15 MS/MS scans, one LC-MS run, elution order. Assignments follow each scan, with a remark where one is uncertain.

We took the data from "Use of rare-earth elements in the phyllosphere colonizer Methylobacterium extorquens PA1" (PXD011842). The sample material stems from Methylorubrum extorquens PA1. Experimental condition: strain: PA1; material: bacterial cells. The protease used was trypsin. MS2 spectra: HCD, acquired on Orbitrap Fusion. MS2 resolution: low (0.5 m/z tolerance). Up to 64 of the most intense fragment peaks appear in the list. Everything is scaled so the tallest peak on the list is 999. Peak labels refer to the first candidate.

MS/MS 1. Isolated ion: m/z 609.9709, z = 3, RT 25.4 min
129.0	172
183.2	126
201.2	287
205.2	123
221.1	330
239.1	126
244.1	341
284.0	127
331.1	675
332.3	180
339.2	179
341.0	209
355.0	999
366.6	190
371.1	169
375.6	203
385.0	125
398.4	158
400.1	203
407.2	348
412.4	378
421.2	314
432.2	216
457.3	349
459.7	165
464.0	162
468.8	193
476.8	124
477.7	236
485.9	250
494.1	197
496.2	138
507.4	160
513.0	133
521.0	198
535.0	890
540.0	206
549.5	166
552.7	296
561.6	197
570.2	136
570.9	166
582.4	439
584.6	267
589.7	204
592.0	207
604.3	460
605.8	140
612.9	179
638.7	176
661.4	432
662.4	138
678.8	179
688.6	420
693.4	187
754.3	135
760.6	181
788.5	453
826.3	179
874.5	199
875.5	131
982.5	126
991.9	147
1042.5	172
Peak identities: y3 331.1 | b8-H2O 2+ 412.4 | b8 2+ 421.2 | b9 2+ 477.7 | b10 2+ 535.0 | b11 2+ 584.6 | y5 604.3 | b12 2+ 612.9 | y6 661.4 | y6 M+1 662.4 | y7 760.6 | y8 874.5 | y8 M+1 875.5
Candidate sequences:
- RATHGGTC[Carbamidomethyl]LNVGC[Carbamidomethyl]IPSK (confidence 90%)
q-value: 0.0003 | Observed mass: 1826.891 Da

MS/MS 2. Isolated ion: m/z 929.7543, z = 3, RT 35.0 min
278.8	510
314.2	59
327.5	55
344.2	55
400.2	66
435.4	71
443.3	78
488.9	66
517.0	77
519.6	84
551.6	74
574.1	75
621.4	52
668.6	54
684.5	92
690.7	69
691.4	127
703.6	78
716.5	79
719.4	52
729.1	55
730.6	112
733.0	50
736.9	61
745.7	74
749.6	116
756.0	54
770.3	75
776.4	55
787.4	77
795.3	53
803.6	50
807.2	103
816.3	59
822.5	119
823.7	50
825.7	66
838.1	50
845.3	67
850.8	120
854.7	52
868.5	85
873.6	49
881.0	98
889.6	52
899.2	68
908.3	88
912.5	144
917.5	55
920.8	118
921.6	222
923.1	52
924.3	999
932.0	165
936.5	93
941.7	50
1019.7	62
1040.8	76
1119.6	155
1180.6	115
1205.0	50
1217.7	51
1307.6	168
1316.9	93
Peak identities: y5 2+ 278.8 | y4 400.2 | y16 2+ 719.4 | y18 2+ 776.4 | y32 3+ 881.0 | y14 1217.7
Candidate sequences:
- FGGGGSAGGNRFGGGGGGYGGGGGGGFDRGPAR (confidence 60%)
- none of these (confidence 40%)
Observed mass: 2786.241 Da

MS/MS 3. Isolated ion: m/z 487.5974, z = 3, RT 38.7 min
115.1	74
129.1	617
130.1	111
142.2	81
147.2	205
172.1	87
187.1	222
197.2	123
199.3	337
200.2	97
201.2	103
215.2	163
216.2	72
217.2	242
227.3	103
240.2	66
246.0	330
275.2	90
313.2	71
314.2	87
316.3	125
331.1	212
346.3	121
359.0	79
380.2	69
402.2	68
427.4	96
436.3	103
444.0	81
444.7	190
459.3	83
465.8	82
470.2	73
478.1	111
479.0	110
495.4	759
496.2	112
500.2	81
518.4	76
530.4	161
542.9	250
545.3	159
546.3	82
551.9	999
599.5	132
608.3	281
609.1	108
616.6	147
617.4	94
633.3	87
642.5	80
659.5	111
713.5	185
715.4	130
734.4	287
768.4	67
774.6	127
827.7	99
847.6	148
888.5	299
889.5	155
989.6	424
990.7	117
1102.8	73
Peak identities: b2 115.1 | y1-H2O 129.1 | y1 147.2 | b3 246.0 | y2 275.2 | y3 346.3 | y8 2+ 444.7 | y4 459.3 | y9 2+ 495.4 | y5 530.4 | y10-H2O 2+ 542.9 | a6 545.3 | y10 2+ 551.9 | y11 2+ 608.3 | y6-NH3 642.5 | y6 659.5 | y7 774.6 | y8 888.5 | y8 M+1 889.5 | y9 989.6 | y9 M+1 990.7 | y10 1102.8
Candidate sequences:
- GGMILTNDEALAKK (confidence 99%)
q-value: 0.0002 | Organism: Methylorubrum extorquens | Observed mass: 1459.770 Da

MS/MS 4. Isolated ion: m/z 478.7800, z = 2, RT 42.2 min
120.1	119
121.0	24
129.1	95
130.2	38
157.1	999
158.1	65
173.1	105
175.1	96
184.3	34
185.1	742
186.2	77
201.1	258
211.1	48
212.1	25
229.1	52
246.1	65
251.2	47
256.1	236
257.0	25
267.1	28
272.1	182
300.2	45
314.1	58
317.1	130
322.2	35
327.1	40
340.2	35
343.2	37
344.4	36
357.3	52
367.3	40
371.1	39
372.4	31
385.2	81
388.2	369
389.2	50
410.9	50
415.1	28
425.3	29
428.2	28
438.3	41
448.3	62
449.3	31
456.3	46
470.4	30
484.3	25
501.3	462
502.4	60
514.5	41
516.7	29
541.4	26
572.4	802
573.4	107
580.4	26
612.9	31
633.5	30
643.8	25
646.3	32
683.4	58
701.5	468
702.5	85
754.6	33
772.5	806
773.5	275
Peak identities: a2 or y1-H2O 157.1 | y1 175.1 | b2 185.1 | y2-NH3 229.1 | y2 246.1 | b3 256.1 | y3-NH3 300.2 | y3 317.1 | a4 357.3 | b4 385.2 | y4 388.2 | y4 M+1 389.2 | a5 428.2 | b5-H2O 438.3 | b5 456.3 | y5-NH3 484.3 | y5 501.3 | y5 M+1 502.4 | y6 572.4 | y6 M+1 573.4 | y7 701.5 | y7 M+1 702.5 | y8 772.5 | y8 M+1 773.5
Candidate sequences:
- ALAEALAAAR (confidence 99%)
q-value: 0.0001 | Organism: Methylorubrum extorquens | Observed mass: 955.545 Da

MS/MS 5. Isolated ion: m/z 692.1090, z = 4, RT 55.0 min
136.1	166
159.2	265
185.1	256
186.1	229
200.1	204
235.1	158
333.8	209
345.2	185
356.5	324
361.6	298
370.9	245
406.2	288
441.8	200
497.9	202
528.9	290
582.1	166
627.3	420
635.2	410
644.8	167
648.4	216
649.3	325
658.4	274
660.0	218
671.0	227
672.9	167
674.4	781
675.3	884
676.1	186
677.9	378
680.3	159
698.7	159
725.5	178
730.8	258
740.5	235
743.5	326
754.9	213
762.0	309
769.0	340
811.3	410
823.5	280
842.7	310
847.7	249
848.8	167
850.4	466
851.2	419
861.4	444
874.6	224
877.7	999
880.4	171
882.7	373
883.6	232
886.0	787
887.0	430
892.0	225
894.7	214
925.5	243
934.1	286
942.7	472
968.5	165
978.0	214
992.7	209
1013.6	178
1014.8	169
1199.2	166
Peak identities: immonium Y 136.1 | b5 2+ 235.1 | b8 2+ 370.9 | b9 2+ 406.2 | b10 2+ 441.8 | b7 627.3 | y6 674.4 | b8 740.5 | b9 811.3 | y16 2+ 850.4 | y8 874.6 | b10 882.7 | b10 M+1 883.6 | y17 2+ 886.0 | y18 2+ 942.7 | y19 2+ 978.0 | y20 2+ 1013.6
Candidate sequences:
- GRASPASLAALANTSYSTATISADRGQK (confidence 90%)
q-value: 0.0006 | Observed mass: 2764.407 Da

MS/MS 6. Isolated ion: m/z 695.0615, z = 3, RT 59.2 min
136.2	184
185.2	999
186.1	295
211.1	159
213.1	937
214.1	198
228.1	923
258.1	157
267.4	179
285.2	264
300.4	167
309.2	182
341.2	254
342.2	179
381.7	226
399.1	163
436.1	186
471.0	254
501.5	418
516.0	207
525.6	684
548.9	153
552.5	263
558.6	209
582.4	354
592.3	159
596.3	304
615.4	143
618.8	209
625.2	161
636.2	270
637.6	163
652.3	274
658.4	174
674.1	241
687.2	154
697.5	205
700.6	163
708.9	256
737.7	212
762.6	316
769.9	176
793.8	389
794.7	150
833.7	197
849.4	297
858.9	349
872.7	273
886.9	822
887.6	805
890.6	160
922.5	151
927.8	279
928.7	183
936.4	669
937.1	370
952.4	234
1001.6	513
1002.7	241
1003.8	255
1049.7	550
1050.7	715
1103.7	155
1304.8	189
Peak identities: a2 185.2 | b2 213.1 | y2-H2O 285.2 | y9 2+ 501.5 | y12 2+ or b14-H2O 2+ 652.3 | y5-NH3 658.4 | y6 762.6 | y15 2+ 793.8 | y17 2+ 886.9 | y18 2+ 936.4 | y9 1001.6 | y9 M+1 1002.7
Candidate sequences:
- VLVGQNGLLSTPAASC[Carbamidomethyl]VIRK (confidence 90%)
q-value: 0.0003 | Observed mass: 2082.163 Da

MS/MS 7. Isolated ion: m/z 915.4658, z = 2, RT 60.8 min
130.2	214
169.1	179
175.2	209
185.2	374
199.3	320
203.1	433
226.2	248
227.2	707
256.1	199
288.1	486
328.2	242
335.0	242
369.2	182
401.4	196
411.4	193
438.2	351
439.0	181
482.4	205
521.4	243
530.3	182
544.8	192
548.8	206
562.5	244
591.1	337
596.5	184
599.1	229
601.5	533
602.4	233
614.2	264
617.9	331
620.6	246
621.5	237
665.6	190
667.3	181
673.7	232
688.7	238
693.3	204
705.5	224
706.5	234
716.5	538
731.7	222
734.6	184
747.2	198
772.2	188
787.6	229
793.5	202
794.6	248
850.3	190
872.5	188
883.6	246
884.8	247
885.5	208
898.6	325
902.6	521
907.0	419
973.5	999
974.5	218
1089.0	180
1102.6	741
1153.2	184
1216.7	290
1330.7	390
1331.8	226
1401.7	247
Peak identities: y1 175.2 | a2 199.3 | b2 227.2 | y2 288.1 | b3 328.2 | y3 401.4 | b4-H2O 411.4 | b5-H2O 482.4 | y4 530.3 | b6-H2O 596.5 | y5 601.5 | y5 M+1 602.4 | y6 716.5 | y7 787.6 | y8-NH3 885.5 | y8 902.6 | y9 973.5 | y9 M+1 974.5 | y10 1102.6 | y11 1216.7 | y12 1330.7 | y12 M+1 1331.8 | y13 1401.7
Candidate sequences:
- LLTTANNEADADAELLR (confidence 99%)
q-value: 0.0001 | Organism: Methylorubrum extorquens | Observed mass: 1828.917 Da

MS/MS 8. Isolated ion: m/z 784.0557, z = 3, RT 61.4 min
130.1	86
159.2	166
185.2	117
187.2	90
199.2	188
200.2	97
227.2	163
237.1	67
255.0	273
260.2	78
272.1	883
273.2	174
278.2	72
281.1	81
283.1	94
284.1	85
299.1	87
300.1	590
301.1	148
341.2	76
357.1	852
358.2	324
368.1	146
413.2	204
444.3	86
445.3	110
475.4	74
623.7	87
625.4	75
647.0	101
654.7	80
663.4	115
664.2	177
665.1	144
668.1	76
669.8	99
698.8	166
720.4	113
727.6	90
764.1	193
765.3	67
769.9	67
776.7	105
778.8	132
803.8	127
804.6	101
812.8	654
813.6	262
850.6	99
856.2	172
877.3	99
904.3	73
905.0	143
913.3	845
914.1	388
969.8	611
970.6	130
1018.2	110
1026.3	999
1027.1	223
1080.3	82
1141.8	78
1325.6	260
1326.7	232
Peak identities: y1-NH3 130.1 | immonium W 159.2 | y2-H2O 260.2 | a2 272.1 | y2 278.2 | b2 300.1 | b3 413.2 | y12 2+ 663.4 | b13 2+ 669.8 | y13 2+ 720.4 | y14 2+ 764.1 | y15 2+ 812.8 | y16 2+ 856.2 | y17 2+ 913.3 | y18 2+ 969.8 | y19 2+ 1026.3 | y12 1325.6 | y12 M+1 1326.7
Candidate sequences:
- WIILNSPSNPSGAAYTRDEMK (confidence 99%)
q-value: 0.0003 | Observed mass: 2349.145 Da

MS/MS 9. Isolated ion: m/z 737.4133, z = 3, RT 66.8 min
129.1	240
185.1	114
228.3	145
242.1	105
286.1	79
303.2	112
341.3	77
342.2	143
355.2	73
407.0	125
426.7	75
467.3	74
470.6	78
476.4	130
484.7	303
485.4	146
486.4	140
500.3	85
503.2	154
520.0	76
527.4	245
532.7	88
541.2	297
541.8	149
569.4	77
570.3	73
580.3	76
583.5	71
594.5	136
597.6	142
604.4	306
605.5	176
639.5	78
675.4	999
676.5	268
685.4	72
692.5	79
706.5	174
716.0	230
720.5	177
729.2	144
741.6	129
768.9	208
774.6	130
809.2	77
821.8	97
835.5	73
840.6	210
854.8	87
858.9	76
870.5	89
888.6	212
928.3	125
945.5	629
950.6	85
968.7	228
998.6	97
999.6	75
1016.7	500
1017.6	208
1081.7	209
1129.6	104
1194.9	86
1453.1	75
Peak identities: b2 228.3 | y3 303.2 | b9 2+ 484.7 | y6 604.4 | y7 675.4 | y7 M+1 676.5 | b7 741.6 | b15 2+ 768.9 | y8 774.6 | b8 840.6 | b17 2+ 854.8 | y9-H2O 870.5 | y9 888.6 | y19 2+ 928.3 | y10 945.5 | b9-H2O 950.6 | b9 968.7 | y11-H2O 998.6 | y11-H2O M+1 999.6 | y11 1016.7 | y11 M+1 1017.6 | b10 1081.7 | y12 1129.6 | b11 1194.9
Candidate sequences:
- VKQLSNAVQIIAGNVATAEGAR (confidence 99%)
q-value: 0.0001 | Organism: Methylorubrum extorquens | Observed mass: 2209.218 Da

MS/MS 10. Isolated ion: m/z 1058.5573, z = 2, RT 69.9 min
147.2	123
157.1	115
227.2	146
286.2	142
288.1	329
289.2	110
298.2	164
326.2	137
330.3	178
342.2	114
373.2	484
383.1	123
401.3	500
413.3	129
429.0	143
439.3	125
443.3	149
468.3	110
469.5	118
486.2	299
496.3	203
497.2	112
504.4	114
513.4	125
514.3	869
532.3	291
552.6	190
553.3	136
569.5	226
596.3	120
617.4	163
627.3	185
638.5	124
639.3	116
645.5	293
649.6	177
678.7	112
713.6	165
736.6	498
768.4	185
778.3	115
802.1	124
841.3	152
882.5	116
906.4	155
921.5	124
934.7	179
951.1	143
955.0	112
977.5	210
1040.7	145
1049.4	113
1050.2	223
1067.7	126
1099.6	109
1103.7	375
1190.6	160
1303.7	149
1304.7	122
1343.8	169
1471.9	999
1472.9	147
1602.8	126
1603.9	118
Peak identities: y1 147.2 | b3 288.1 | a4 373.2 | b4-H2O 383.1 | b4 401.3 | a5 486.2 | b5-H2O 496.3 | b5 514.3 | y10 2+ 552.6 | a6 617.4 | b6-H2O 627.3 | y6 or b6 645.5 | y14 2+ 736.6 | y15 2+ 802.1 | y10 1103.7 | y11 1190.6 | y12 1303.7 | y12 M+1 1304.7 | y14 1471.9 | y14 M+1 1472.9 | y15 1602.8 | y15 M+1 1603.9
Candidate sequences:
- ATDILMPALSPTMEEGKLAK (confidence 90%)
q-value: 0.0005 | Observed mass: 2115.100 Da

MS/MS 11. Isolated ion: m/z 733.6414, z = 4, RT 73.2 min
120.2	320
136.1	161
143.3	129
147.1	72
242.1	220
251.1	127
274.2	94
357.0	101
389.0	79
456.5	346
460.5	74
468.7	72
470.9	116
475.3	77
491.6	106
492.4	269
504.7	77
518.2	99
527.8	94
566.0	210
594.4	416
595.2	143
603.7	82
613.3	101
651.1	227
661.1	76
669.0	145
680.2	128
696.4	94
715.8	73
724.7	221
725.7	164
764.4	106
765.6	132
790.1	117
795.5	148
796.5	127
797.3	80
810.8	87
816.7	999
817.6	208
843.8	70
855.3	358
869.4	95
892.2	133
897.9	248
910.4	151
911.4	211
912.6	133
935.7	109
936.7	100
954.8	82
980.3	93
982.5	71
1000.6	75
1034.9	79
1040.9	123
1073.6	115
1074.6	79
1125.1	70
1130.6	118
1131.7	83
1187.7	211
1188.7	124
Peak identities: immonium F 120.2 | y1 147.1 | b3 242.1 | y7 2+ 389.0 | b9 2+ 475.3 | y11 2+ 566.0 | y12 2+ 594.4 | y13 2+ 651.1 | b7 696.4 | y14 2+ 724.7 | y15 2+ 790.1 | b15 2+ or y23 3+ 816.7 | y18 2+ 935.7 | b19 2+ 1000.6 | y20 2+ 1040.9 | y11 1130.6 | y11 M+1 1131.7 | y12 1187.7 | y12 M+1 1188.7
Candidate sequences:
- AGLQDPNRPIGSFMFLGPTGVGKTELTK (confidence 99%)
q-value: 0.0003 | Organism: Methylorubrum extorquens | Observed mass: 2930.536 Da

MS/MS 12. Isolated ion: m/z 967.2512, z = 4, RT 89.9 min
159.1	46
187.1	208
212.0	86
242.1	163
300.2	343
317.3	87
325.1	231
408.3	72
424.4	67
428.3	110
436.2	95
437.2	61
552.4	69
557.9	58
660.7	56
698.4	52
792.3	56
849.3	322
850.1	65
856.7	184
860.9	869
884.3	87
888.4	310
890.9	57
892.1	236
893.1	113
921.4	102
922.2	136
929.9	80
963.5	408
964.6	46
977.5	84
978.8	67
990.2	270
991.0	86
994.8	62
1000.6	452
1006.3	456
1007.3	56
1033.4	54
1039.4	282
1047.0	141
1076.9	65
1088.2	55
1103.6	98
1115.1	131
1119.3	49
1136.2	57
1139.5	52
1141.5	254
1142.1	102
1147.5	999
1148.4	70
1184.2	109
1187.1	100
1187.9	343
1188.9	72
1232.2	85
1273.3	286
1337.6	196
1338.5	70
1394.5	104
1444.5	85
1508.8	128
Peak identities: a2 159.1 | b2 187.1 | b3 300.2 | b4 428.3 | y10 2+ 557.9 | b17 2+ 888.4 | y26 3+ 892.1 | y18 2+ 921.4 | y27 3+ 929.9 | y9 977.5 | y19 2+ 990.2 | y29 3+ 1006.3 | y20 2+ 1047.0 | y31 3+ 1076.9 | y21 2+ or b32 3+ 1103.6 | y23 2+ 1187.1 | y26 2+ 1337.6 | y28 2+ 1444.5
Candidate sequences:
- DALQPNLVQTLEGNPALIHGGPFANIAHGC[Carbamidomethyl]NSVIATR (confidence 90%)
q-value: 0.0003 | Organism: Methylorubrum extorquens | Observed mass: 3864.976 Da

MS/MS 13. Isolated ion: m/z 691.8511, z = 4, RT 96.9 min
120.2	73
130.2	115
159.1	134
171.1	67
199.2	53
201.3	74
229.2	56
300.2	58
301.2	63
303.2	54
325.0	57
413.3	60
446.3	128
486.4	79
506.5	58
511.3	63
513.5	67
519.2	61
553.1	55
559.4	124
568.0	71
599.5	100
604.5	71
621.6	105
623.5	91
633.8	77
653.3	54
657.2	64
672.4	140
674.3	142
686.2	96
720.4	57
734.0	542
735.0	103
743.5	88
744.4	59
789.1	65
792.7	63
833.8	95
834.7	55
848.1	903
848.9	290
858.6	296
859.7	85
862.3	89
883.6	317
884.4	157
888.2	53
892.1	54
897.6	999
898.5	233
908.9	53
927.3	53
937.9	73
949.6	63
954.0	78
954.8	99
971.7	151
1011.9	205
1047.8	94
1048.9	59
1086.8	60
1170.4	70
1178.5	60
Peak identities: y1-NH3 130.2 | immonium W 159.1 | b2 229.2 | y3 446.3 | y8 2+ 486.4 | y4 559.4 | b9 2+ 568.0 | y5 672.4 | b12 2+ 734.0 | y6 743.5 | b14 2+ 848.1 | y7 858.6 | y7 M+1 859.7 | b15 2+ 897.6 | b16 2+ 954.0 | y8 971.7 | b17 2+ 1011.9
Candidate sequences:
- IDTYRVDRDDC[Carbamidomethyl]GPMVLDALLWIK (confidence 99%)
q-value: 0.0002 | Organism: Methylorubrum extorquens | Observed mass: 2763.375 Da

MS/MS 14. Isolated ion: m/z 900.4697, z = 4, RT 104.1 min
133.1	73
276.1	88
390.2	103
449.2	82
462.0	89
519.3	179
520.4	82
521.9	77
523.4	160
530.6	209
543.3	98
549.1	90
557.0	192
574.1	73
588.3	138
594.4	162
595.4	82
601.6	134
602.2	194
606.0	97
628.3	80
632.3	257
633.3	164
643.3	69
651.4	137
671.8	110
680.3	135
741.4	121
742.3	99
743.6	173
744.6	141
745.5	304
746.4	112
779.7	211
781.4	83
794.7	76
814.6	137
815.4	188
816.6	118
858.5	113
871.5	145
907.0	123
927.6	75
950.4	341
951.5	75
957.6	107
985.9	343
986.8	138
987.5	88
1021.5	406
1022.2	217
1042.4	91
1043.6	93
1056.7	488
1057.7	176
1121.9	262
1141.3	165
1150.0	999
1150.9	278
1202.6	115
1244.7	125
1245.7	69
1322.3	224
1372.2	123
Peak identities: y2 276.1 | y3 390.2 | y4 519.3 | y4 M+1 520.4 | b10 2+ 521.9 | b5 523.4 | b6 594.4 | b6 M+1 595.4 | y5 632.3 | b12 2+ 651.4 | b7 741.4 | y13 2+ 743.6 | y6 745.5 | y6 M+1 746.4 | b8-NH3 781.4 | y15 2+ 814.6 | b16 2+ 815.4 | y7 858.5 | y17 2+ 907.0 | b9 927.6 | y18 2+ 950.4 | y8 957.6 | y19 2+ 985.9 | y20 2+ 1021.5 | b10 1042.4 | y21 2+ 1056.7 | y23 2+ 1150.0 | b11 1202.6 | y11 1244.7 | y11 M+1 1245.7
Candidate sequences:
- LGRPVAFGEDC[Carbamidomethyl]VGEAAASAIAALKDGDVILLENTR (confidence 99%)
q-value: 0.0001 | Organism: Methylorubrum extorquens | Observed mass: 3597.850 Da

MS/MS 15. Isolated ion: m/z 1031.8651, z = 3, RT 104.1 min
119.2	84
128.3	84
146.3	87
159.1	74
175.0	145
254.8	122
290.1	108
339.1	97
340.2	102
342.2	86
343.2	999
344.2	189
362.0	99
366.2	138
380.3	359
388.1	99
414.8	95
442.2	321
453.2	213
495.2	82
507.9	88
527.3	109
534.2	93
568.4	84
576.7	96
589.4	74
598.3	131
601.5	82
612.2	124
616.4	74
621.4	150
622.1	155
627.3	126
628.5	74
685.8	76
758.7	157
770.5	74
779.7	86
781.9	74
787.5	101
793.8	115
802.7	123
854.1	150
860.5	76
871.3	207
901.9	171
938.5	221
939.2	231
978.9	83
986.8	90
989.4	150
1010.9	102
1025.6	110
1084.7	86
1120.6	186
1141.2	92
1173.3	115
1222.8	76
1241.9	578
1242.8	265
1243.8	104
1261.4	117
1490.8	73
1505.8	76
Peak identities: y1 175.0 | y3 343.2 | y4 442.2 | y5-H2O 495.2 | b5 601.5 | y12 2+ 621.4 | y6 627.3 | y15 2+ 781.9 | b7 787.5 | y8 871.3 | b10 1120.6 | y12 1241.9 | y12 M+1 1242.8
Candidate sequences:
- WTAIESVGLYVPGGTASYPSSVLMNAVPAR (confidence 90%)
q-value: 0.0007 | Organism: Methylorubrum extorquens | Observed mass: 3092.573 Da